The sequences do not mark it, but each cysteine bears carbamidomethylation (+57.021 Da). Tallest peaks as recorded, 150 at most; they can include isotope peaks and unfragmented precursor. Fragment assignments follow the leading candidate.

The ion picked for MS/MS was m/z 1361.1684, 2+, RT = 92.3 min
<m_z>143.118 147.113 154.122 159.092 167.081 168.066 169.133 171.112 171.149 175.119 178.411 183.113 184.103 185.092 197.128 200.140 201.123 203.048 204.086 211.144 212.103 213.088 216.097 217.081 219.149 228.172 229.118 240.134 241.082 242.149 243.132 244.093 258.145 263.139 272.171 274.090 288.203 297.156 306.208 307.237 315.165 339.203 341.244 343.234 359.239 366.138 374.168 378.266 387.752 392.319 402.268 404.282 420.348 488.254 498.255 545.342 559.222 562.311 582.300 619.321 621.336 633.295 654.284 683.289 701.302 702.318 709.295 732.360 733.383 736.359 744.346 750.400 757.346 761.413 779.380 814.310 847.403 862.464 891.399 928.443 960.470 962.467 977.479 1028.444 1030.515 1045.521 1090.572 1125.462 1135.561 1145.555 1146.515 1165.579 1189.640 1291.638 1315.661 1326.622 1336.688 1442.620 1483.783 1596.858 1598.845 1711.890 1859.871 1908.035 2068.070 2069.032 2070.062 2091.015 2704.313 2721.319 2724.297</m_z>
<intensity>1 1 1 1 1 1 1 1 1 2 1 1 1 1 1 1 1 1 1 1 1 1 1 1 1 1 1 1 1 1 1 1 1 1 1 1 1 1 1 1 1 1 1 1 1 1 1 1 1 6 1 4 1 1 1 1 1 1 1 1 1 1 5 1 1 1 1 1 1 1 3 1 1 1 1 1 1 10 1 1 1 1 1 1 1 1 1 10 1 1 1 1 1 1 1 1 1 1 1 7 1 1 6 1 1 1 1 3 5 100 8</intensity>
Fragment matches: [(2721.319, "parent"), (862.464, "y(8)"), (1125.462, "b(10)"), (1596.858, "y(14)"), (1859.871, "b(16)"), (654.284, "b(6)"), (175.119, "y(1)"), (1090.572, "y(10)"), (545.342, "y(5)"), (2068.070, "y(18)"), (1483.783, "y(13)"), (1711.890, "y(15)"), (977.479, "y(9)"), (1336.688, "y(12)"), (242.149, "b(3)"), (1908.035, "y(17)"), (240.134, "internal-SVA-H2O"), (960.470, "y(9)-NH3"), (359.239, "y(3)"), (1189.640, "y(11)"), (143.118, "a(2)"), (814.310, "b(7)"), (761.413, "y(7)"), (171.112, "b(2)"), (258.145, "internal-SVA"), (288.203, "y(2)"), (733.383, "y(13)-H2O^2")]
Call: AVAFQDCPVDLFFVLDTSESVALR with a sodium ion in place of a proton (+21.982 Da) (unlocalised), toss-up, 40%

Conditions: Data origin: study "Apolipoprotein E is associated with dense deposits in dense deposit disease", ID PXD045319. Sample species: Homo sapiens. Sample conditions: material: laser-microdissected glomeruli (FFPE kidney biopsy); clinical group: dense deposit disease. Proteolytic enzyme: trypsin.